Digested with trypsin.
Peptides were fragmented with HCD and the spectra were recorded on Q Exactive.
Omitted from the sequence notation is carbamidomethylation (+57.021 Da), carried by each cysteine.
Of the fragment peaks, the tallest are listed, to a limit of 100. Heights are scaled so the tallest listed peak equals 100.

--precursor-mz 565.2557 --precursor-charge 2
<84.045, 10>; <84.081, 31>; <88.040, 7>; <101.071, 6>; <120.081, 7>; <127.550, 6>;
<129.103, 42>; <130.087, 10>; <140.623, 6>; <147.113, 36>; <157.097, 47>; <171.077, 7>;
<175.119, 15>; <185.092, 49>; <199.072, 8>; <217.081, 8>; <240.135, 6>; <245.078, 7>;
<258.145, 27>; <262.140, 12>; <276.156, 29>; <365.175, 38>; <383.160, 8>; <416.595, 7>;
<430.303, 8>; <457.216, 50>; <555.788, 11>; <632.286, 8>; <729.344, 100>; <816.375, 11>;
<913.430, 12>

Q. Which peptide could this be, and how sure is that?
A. ESPSPSGPEDK [very strong, 99%]

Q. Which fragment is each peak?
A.
  84.05 imm(E-H2O)
  84.08 imm(K-NH3)
  88.04 imm(D)
  129.10 y_1-H2O
  130.09 y_1-NH3
  147.11 y_1
  157.10 int. SP-CO
  185.09 int. SP
  199.07 b_2-H2O
  217.08 b_2
  245.08 int. ED
  262.14 y_2
  365.18 y_7(2+)
  383.16 b_4-H2O
  457.22 y_9(2+)
  632.29 y_6
  729.34 y_7
  816.38 y_8
  913.43 y_9

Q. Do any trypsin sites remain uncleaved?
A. The peptide contains none.

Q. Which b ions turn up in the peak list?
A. b2.

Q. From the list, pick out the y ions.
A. y1, y2, y6, y7, y8 and y9.